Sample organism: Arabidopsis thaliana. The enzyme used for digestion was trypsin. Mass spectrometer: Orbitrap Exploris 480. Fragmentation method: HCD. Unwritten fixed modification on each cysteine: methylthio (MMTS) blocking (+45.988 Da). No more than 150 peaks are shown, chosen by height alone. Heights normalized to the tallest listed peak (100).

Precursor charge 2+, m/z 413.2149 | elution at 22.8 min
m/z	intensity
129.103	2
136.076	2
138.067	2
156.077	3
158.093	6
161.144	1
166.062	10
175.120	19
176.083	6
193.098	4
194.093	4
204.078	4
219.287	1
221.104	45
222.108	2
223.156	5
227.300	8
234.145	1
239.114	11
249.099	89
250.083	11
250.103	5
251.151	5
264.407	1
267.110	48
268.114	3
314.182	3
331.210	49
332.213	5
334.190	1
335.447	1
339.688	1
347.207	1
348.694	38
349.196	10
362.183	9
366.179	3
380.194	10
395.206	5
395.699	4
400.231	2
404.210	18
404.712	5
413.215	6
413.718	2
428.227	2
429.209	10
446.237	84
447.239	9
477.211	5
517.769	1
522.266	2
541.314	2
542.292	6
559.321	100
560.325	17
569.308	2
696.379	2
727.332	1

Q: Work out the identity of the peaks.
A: 175.12 y1 +R, 331.21 y3 +GV, 446.24 y4 +D, 559.32 y5 +L, 696.38 y6 +H, 348.69 y6^2, 267.11 b2 +EH, 380.19 b3 +L, 158.09 y1-NH3, 314.18 y3-NH3, 428.23 y4-H2O, 429.21 y4-NH3, 541.31 y5-H2O, 542.29 y5-NH3, 339.69 y6-H2O^2, 249.10 b2-H2O, 362.18 b3-H2O, 477.21 b4-H2O, 239.11 a2, 404.21 parent-H2O^2, 413.22 parent^2, 223.16 internal HL-CO, 251.15 internal HL, 366.18 internal HLD, 250.10 b2-H2O isotope, 268.11 b2 isotope, 332.21 y3 isotope, 349.20 y6^2 isotope, 404.71 parent-H2O^2 isotope, 413.72 parent^2 isotope, 447.24 y4 isotope, 560.33 y5 isotope

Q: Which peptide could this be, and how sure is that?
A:
1. EHLDGVR (99%)

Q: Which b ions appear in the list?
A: b2 and b3.

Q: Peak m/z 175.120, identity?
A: That peak, m/z 175.120, is y1: the last residue (R), charge 1+.

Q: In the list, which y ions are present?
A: y1, y3, y4, y5 and y6.

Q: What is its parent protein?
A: Phragmoplastin DRP1A (DRP1A, P42697), residues 348 to 354; number of other genes with the same peptide: 1.